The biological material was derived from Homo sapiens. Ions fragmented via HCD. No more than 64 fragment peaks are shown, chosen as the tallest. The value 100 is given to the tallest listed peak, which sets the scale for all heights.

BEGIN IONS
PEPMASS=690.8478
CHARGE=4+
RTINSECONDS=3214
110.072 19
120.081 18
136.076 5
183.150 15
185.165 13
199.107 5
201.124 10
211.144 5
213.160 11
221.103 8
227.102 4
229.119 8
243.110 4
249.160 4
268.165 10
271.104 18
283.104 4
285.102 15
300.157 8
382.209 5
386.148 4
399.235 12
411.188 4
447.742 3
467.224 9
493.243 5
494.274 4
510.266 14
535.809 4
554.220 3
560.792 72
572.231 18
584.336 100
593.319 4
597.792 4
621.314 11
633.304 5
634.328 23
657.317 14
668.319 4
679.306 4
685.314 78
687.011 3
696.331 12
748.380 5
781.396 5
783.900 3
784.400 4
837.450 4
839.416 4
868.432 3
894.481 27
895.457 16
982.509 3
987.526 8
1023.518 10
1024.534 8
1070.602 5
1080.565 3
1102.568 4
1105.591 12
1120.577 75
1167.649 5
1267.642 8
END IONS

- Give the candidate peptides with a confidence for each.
  HM(ox)TWIPLGNQADLFPEGTIRPVHD
Certainty: 99%

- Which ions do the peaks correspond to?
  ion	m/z
immonium H	110.072
immonium F	120.081
int. IP-CO	183.150
int. PE-CO	199.107
int. DL-CO	201.124
int. IP	211.144
b2-CH4SO	221.103
int. PE	227.102
int. DL	229.119
int. NQ	243.110
int. PLG	268.165
y2	271.104
b2	285.102
int. ADL	300.157
int. PLGN	382.209
b3	386.148
y8 2+	447.742
y4	467.224
int. PLGNQ	510.266
b4-H2O	554.220
y10 2+	560.792
b4	572.231
b10 2+	597.792
b5-CH4SO	621.314
b11 2+	633.304
y11 2+	634.328
a5	657.317
b5	685.314
y13 2+	748.380
y14 2+	783.900
y14 2+ iso1	784.400
y7	837.450
y15-NH3 2+	839.416
y8	894.481
b7	895.457
y9	1023.518
y10-H2O	1102.568
y10	1120.577
y11	1267.642

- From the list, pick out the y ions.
  y2, y4, y7, y8, y9, y10, y11, y13 and y14.

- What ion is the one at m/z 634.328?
  m/z 634.328 = y11 2+; the last 11 residues (FPEGTIRPVHD), charge 2+.

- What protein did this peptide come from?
  DNA-directed RNA polymerases I and III subunit RPAC1 (POLR1C, O15160), residues 172 to 195.